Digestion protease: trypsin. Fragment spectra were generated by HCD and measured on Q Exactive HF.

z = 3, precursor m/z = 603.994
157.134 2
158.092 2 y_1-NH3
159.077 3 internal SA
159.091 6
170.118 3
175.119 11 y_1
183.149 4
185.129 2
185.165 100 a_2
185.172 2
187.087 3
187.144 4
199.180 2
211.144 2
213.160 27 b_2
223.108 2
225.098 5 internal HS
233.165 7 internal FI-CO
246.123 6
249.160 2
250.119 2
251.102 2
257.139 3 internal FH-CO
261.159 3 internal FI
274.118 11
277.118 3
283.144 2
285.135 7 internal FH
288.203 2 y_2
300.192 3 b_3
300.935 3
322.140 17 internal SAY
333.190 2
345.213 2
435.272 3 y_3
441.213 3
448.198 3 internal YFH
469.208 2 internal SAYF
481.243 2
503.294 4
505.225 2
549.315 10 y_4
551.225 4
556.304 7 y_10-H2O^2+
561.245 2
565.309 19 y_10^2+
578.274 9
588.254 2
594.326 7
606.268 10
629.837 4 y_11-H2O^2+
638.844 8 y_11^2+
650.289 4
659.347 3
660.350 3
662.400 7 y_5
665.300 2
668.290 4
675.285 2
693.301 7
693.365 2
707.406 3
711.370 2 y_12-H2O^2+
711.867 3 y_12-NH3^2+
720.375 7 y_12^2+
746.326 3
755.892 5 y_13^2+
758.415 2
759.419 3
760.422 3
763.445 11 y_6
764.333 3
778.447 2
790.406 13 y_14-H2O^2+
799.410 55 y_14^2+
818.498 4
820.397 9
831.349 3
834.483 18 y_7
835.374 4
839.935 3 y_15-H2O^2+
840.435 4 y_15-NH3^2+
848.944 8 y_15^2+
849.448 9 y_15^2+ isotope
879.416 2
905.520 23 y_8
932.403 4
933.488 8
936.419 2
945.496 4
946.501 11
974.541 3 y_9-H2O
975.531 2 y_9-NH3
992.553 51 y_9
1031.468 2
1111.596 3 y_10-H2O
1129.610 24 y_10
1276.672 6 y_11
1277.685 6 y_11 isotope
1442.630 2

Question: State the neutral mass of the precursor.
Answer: Neutral mass: 1808.960 Da; formula: (m/z − 1.00728) × 3.

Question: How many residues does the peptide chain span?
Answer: It has 16 residues.

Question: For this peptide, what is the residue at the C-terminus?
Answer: It is arginine (R).

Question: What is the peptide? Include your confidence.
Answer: {"LVSAYFHSAATLNFIR": "99%"}

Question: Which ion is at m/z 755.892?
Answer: The m/z 755.892 peak is y_13^2+, meaning the last 13 residues (AYFHSAATLNFIR), charge 2+.

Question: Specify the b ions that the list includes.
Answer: b2 and b3.

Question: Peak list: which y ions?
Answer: y1, y2, y3, y4, y5, y6, y7, y8, y9, y10, y11, y12, y13, y14 and y15.